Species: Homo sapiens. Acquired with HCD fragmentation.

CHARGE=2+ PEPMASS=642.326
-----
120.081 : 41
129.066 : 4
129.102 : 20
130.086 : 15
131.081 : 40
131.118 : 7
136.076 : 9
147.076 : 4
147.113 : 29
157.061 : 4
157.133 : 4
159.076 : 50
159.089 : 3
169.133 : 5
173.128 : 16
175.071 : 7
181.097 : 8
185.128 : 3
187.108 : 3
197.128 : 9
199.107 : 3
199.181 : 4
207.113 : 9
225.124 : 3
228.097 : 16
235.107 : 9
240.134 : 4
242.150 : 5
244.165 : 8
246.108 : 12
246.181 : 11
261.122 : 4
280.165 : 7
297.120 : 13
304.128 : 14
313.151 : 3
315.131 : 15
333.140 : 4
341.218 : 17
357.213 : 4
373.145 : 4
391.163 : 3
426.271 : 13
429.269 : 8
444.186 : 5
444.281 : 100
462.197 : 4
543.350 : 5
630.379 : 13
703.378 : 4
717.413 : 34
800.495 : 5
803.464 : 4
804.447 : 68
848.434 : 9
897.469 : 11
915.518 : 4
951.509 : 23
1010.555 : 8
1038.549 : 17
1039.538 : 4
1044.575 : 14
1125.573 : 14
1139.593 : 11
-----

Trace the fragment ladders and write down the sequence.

A precursor at m/z 642.326 with charge 2+ means a neutral mass of 1282.637 Da.

y ladder (C-terminus first), start = water + proton (19.018):
y1 147.113: +128.095 = K
y2 246.181: +99.068 = V
y4 444.281: +198.100 = a mass that would fit P + T
y5 543.350: +99.069 = V
y6 630.379: +87.029 = S
y7 717.413: +87.034 = S
y8 804.447: +87.034 = S
y9 951.509: +147.062 = F
y10 1038.549: +87.040 = S
y11 1125.573: +87.024 = S
From the final y ion to the full peptide (MH+): 158.07 = a mass that would fit A + S, or G + T

b ladder, read from the N-terminal end, beginning with a proton (1.007):
b2 159.076: +158.069 = a mass that would fit A + S, or G + T
b3 246.108: +87.032 = S
b4 333.140: +87.032 = S

What the steps support is (158.069 Da)SSFSSSV(198.100 Da)VK; they leave the rest open.

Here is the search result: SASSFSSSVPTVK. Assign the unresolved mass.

The gap of 158.069 is SA, calculated 158.069.
The gap of 198.100 is PT, calculated 198.100.
Whole peptide: calculated 1282.640 Da, measured 1282.637.

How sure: almost certain, 99%
Peak identities:
m/z 147.11: y1 +K
m/z 246.18: y2 +V
m/z 444.28: y4 +PT
m/z 543.35: y5 +V
m/z 630.38: y6 +S
m/z 717.41: y7 +S
m/z 804.45: y8 +S
m/z 951.51: y9 +F
m/z 1038.55: y10 +S
m/z 1125.57: y11 +S
m/z 159.08: b2 +SA
m/z 246.11: b3 +S
m/z 333.14: b4 +S
m/z 129.10: y1-H2O
m/z 130.09: y1-NH3
m/z 426.27: y4-H2O
m/z 228.10: b3-H2O
m/z 315.13: b4-H2O
m/z 462.20: b5-H2O
m/z 131.08: a2
m/z 147.08: internal SS-CO
m/z 157.06: internal SS-H2O
m/z 169.13: internal VP-CO
m/z 175.07: internal SS
m/z 181.10: internal PT-H2O
m/z 187.11: internal SV
m/z 197.13: internal VP
m/z 199.11: internal PT
m/z 207.11: internal SF-CO
m/z 235.11: internal SF
m/z 120.08: Imm-F